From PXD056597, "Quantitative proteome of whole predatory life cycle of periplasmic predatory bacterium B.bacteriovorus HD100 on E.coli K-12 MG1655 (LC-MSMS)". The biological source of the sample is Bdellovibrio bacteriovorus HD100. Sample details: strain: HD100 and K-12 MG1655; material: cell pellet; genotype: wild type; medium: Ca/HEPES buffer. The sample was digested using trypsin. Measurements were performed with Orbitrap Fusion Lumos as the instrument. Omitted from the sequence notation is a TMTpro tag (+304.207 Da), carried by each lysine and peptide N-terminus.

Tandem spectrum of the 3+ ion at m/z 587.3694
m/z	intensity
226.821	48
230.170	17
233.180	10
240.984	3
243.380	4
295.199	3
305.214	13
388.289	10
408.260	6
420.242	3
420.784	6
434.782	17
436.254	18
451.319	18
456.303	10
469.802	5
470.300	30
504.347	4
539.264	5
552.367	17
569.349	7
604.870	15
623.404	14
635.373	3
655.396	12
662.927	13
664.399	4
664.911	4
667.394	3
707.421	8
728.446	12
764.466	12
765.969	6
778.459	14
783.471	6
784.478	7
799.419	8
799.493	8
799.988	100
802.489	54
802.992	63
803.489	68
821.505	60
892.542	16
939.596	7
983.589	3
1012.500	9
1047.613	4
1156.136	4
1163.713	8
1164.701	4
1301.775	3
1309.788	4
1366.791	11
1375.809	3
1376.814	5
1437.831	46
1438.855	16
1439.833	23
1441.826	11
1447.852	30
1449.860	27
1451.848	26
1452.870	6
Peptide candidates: {"MKAPTATK": "99%"}
Mods: only the fixed ones
Molecular formula: C60[13C]21H141N13[15N]6O20S
Calculated mass: 1759.0848 Da
Intensity explained: 34%
Bonds covered: 6 of 7
Protein match: Adenosylhomocysteinase (ahcY, Q6MNC0)
Residues: 7-14
Protein's organism: Bdellovibrio bacteriovorus
Observed mass: 1759.086 Da
Residues whose order the peaks leave open: P4-T5
Peak identities: 803.489 is y5-18; 821.505 is y5; 470.300 is b3^2; 436.254 is b1; 451.319 is y1; 434.782 is b2^2; 552.367 is y2; 892.542 is y6; 604.870 is b6^2; 623.404 is y3; 662.927 is y7^2; 305.214 is cleaved tag; 655.396 is b7^2; 707.421 is y4-17; 569.349 is b5^2; 939.596 is b3; 408.260 is a1; 1309.788 is b7